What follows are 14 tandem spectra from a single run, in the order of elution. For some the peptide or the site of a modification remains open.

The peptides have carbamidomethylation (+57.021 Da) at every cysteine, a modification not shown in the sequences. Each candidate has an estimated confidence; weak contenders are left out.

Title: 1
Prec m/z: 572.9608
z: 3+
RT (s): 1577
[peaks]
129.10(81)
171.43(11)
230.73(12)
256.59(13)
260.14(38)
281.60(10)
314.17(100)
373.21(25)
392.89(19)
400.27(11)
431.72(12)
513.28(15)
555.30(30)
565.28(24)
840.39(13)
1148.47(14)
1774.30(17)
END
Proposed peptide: no peptide assigned

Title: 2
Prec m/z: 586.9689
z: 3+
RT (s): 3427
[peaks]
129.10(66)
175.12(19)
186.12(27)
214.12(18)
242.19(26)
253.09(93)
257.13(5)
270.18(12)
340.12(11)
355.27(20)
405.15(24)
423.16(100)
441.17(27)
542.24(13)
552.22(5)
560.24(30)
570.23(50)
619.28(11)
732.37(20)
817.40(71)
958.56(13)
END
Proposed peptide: none found

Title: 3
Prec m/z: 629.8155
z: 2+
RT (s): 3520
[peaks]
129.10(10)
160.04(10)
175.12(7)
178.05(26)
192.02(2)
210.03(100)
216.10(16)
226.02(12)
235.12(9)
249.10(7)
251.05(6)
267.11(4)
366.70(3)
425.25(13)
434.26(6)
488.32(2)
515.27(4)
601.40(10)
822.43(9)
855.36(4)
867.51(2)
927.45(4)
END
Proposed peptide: unassigned

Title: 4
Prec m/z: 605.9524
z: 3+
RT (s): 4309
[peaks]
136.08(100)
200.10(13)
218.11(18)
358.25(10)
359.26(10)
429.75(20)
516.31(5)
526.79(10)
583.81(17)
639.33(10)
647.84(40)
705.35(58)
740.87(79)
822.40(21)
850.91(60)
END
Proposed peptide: unknown

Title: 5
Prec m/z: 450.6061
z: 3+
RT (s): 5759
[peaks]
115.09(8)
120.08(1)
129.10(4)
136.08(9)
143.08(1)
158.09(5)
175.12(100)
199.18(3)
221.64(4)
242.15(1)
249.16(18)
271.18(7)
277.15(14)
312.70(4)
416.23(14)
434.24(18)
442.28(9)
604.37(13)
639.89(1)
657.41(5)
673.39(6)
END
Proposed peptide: AAGLRIPASAPVAR - 70%; other - 30%
Peak labels:
  175.12 y1
  604.37 y12^2+
  442.28 y4
  115.09 a2
  158.09 y1-NH3
  221.64 y4^2+
  242.15 internal-AGL
  639.89 y13^2+
  143.08 b2

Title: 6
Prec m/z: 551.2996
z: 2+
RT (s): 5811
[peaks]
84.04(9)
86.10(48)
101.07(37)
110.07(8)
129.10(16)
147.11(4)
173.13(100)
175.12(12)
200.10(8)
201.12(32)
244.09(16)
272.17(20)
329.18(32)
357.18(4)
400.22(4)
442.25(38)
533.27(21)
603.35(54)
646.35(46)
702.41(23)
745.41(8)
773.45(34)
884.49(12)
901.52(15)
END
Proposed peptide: AGDLVIDGSVR - 90%
Modified residues: none; Order taken from the database: A1-D3, D7-V10
Peak labels:
  86.10 imm(L/I)
  646.35 y6
  101.07 a2
  329.18 a4
  533.27 y5
  244.09 b3
  175.12 y1
  745.41 y7
  357.18 b4

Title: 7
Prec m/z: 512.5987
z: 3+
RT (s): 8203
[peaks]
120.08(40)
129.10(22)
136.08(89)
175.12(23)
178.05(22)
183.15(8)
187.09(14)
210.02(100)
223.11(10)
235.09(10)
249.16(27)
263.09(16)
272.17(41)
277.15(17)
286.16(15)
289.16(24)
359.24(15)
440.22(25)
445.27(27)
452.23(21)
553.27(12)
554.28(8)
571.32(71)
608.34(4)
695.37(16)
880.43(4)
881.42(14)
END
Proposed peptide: no confident match

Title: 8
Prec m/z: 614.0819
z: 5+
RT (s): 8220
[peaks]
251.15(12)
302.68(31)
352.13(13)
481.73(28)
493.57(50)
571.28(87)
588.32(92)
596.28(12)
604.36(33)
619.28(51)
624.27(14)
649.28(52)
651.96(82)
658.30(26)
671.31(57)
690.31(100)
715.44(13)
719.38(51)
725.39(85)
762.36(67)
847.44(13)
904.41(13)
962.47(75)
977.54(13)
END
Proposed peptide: KAGFVTHPMDMEHMGFGTMNGADGRPFK - 60%; other - 40%
Peak labels:
  719.38 y6
  604.36 y5
  302.68 y5^2+
  847.44 y8

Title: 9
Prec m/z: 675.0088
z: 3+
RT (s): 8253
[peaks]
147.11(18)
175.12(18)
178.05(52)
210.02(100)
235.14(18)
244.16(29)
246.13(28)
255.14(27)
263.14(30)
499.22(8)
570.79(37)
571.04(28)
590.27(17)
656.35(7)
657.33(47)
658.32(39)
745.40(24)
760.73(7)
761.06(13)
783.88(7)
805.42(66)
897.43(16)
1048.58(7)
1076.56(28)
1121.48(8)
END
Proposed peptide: unknown

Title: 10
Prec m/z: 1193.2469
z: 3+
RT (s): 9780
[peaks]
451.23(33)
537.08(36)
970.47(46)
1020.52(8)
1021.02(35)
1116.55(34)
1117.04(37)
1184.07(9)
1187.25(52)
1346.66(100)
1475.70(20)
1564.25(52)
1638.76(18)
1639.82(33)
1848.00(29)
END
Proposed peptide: ELAHPHVVAIGETGLDYHYEPEAAELQQASFR - 60%; other - 40%
Peak labels:
  1346.66 y12
  1187.25 prec-H2O^3+
  1564.25 y28^2+
  970.47 b18^2+
  451.23 b4
  1639.82 b16
  1475.70 y13
  1638.76 y14

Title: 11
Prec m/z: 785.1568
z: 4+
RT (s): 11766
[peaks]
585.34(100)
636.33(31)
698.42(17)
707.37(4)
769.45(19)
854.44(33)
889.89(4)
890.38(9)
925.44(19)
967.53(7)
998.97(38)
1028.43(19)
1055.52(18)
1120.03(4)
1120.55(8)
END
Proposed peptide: no reliable match

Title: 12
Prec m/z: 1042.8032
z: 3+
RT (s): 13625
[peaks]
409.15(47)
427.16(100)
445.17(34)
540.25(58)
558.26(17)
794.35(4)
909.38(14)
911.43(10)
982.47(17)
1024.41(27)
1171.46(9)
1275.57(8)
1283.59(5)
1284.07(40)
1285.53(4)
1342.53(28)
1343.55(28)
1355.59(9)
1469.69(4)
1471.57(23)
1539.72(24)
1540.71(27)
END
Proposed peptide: QMTTLFGDNVHNIAIEGNFDDCQEMVK - 90%
Modified residues: only the fixed ones; Order taken from the database: Q1-I15, C22-K27
Peak labels:
  445.17 b4-NH3
  1342.53 y11
  1024.41 y8
  1471.57 y12
  558.26 b5-NH3
  909.38 y7
  1171.46 y9
  1285.53 y10
  794.35 y6

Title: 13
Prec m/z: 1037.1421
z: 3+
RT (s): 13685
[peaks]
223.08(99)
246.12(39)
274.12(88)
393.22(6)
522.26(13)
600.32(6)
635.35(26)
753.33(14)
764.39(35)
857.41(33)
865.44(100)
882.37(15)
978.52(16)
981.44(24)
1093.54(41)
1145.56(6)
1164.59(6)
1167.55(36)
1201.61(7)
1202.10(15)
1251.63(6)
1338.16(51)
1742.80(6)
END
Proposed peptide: unidentified

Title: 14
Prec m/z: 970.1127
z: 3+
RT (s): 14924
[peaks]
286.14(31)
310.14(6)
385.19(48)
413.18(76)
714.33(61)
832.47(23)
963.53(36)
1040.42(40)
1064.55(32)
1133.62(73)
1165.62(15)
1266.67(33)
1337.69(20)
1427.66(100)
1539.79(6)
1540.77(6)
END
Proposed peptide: unassigned

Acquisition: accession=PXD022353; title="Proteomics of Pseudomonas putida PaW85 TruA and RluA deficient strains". The sample material stems from Pseudomonas putida KT2440. Sample details: strain: PaW85 (KT2440 isogenic); material: whole cells; genotype: rluA deletion; medium: M9 glucose + casamino acids; time: mid-log phase. The proteins had been digested by trypsin. The experiment used LTQ Orbitrap XL as its mass spectrometer.